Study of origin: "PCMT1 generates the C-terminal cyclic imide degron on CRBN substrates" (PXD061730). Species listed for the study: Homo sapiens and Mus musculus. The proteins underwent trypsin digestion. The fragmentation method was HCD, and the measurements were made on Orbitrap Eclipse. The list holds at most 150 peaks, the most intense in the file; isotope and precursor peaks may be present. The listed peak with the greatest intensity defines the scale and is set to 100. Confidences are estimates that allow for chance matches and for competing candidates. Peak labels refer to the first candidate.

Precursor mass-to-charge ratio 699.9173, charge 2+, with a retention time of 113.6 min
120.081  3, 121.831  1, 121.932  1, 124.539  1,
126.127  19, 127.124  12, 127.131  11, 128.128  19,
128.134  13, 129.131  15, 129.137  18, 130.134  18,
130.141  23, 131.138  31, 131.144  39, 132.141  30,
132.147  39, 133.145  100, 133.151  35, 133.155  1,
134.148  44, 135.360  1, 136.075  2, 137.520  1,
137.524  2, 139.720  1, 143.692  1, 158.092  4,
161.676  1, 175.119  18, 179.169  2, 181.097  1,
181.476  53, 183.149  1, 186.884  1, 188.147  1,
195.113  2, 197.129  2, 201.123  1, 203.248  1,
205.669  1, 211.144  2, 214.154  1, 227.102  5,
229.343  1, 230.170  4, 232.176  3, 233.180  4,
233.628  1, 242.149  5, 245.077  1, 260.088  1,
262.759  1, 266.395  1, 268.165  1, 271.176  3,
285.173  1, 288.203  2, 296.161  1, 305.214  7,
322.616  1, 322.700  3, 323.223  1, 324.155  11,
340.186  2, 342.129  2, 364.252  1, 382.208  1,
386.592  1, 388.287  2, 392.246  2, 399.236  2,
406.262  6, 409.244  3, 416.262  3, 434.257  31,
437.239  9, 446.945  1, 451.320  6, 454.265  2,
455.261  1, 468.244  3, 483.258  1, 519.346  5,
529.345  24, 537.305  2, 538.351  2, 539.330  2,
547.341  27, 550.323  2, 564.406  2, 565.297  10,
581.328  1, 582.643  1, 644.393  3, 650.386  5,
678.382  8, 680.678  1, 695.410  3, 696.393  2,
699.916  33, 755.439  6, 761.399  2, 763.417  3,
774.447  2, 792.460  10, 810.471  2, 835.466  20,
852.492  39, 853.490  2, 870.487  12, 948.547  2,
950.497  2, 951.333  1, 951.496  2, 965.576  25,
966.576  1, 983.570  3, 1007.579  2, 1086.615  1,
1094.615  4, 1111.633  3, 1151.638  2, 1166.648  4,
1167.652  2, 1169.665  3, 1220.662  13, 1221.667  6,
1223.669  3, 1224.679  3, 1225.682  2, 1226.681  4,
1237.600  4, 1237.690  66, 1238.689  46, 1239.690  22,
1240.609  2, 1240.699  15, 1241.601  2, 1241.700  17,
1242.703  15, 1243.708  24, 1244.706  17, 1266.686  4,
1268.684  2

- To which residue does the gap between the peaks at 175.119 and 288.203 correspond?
  The observed gap, 113.084, agrees with the residue mass of leucine or isoleucine (L/I), 113.084.

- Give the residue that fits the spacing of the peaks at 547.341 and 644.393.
  With a residue mass of 97.053, proline (P) matches the gap of 97.052.

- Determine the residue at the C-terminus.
  Arginine (R)

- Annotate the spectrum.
  y1 = 175.119 | y2 = 288.203 | y3 = 416.262 | y4 = 529.345 | y6 = 755.439 | y7 = 852.492 | y8 = 965.576 | b1 = 434.257 | b2 = 547.341 | b3 = 644.393 | b5 = 870.487 | b6 = 983.570 | b7 = 1111.633 | y1-NH3 = 158.092 | y2-NH3 = 271.176 | y3-NH3 = 399.236 | y7-NH3 = 835.466 | y8-NH3 = 948.547 | a1 = 406.262 | a2 = 519.346 | precursor^2 = 699.916 | internal PPE = 324.155 | internal PEL = 340.186 | internal LPPE = 437.239 | internal PELQ = 468.244 | internal PPELQ = 565.297 | internal PELQI = 581.328 | internal PPELQI = 678.382 | cleaved tag = 305.214 | reporter ion = 126.127 | reporter ion = 127.124 | reporter ion = 127.131 | reporter ion = 128.128 | reporter ion = 128.134 | reporter ion = 129.131 | reporter ion = 129.137 | reporter ion = 130.134 | reporter ion = 130.141 | reporter ion = 131.138 | reporter ion = 131.144 | reporter ion = 132.141 | reporter ion = 132.147 | reporter ion = 133.145 | reporter ion = 133.151 | reporter ion = 133.155 | reporter ion = 134.148 | y7+i = 853.490 | y8+i = 966.576

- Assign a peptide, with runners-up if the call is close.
  [TMTpro]-ELPPELQIR
Certainty: 99%